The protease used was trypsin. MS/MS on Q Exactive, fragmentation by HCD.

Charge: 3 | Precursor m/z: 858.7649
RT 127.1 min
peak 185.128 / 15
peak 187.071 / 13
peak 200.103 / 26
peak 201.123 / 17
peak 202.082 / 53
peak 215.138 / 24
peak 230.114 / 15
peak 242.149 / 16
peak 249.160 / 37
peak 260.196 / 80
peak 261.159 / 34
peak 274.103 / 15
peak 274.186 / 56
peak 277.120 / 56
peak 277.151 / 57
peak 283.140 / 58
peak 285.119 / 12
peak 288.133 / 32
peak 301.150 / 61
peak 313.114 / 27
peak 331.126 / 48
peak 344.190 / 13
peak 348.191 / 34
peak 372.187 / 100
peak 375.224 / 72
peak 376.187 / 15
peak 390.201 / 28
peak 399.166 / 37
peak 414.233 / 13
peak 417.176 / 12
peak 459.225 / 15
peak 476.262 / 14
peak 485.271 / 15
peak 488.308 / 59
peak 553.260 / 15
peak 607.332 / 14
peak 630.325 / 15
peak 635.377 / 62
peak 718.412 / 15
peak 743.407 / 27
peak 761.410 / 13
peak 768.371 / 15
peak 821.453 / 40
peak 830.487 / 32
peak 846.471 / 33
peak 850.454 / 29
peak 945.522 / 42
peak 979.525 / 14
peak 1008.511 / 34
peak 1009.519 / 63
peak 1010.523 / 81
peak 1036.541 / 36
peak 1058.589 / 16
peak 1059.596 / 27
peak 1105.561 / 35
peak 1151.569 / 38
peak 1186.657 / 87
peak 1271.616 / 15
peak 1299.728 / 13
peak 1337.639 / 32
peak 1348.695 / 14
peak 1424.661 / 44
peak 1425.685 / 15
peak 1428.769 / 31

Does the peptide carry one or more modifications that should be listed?
No, there is none to report.

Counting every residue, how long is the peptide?
23 residues in total.

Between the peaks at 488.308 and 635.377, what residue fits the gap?
Delta = 147.069; match: phenylalanine (F) (residue mass 147.068).

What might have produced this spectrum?
ATQAIYLFELSGEDGGTWFLDLK
Conf.: 99%

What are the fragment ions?
260.196 is y2; 274.103 is SGE internal; 283.140 is b3-H2O; 301.150 is b3; 331.126 is DGGT internal; 344.190 is a4; 348.191 is AIY internal; 372.187 is b4; 375.224 is y3; 376.187 is FLD internal; 390.201 is LFE internal; 414.233 is TQAI internal; 485.271 is b5; 488.308 is y4; 553.260 is YLFE internal; 630.325 is b6-H2O; 635.377 is y5; 743.407 is b7-H2O; 761.410 is b7; 821.453 is y6; 979.525 is y8; 1036.541 is y9; 1151.569 is y10; 1337.639 is y12; 1424.661 is y13

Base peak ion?
m/z 372.187 corresponds to b4, i.e. the first 4 residues (ATQA), charge 1+.

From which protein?
Hydroxysteroid dehydrogenase-like protein 2 (HSDL2, Q6YN16), residues 328 to 350.